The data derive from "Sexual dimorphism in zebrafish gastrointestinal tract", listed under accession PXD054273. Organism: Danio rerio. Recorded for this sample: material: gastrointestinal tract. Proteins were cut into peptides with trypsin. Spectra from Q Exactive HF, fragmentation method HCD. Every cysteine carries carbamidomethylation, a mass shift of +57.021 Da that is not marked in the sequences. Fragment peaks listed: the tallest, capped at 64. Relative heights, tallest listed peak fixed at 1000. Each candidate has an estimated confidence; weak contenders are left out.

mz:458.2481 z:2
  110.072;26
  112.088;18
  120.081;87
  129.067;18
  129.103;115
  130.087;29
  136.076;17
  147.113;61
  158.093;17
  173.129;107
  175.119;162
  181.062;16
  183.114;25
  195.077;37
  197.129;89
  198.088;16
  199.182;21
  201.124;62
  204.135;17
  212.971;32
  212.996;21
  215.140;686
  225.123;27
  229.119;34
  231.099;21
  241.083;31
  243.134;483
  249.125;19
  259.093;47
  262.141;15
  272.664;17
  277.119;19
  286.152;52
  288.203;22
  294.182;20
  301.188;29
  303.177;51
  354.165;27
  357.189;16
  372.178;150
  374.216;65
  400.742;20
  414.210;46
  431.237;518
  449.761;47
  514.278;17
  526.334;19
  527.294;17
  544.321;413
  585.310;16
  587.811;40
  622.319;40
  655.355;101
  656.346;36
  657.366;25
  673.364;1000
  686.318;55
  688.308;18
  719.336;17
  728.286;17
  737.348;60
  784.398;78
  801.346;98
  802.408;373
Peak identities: {"175.119": "y1", "303.177": "y2", "374.216": "y3", "431.237": "y4", "544.321": "y5", "272.664": "y5²⁺", "673.364": "y6", "802.408": "y7", "243.134": "b2", "372.178": "b3", "158.093": "y1-NH3", "286.152": "y2-NH3", "357.189": "y3-NH3", "414.210": "y4-NH3", "527.294": "y5-NH3", "655.355": "y6-H2O", "784.398": "y7-H2O", "225.123": "b2-H2O", "354.165": "b3-H2O", "215.140": "a2", "129.067": "internal GA", "231.099": "internal EE-CO", "241.083": "internal EE-H2O", "259.093": "internal EE", "112.088": "immonium R-NH3"}
Likeliest peptide: LEELGAQR
Estimated confidence: confident, 99%
Mods: none; Elemental formula: C38H66N12O14; Calculated monoisotopic mass: 914.4821 Da; Backbone bonds with an ion: 7 of 7; Protein: P450 (Cytochrome) oxidoreductase b isoform X1 (porb, A0AC58HA80); Position in protein: 186-193; Protein's organism: Danio rerio; Precursor neutral mass: 914.482 Da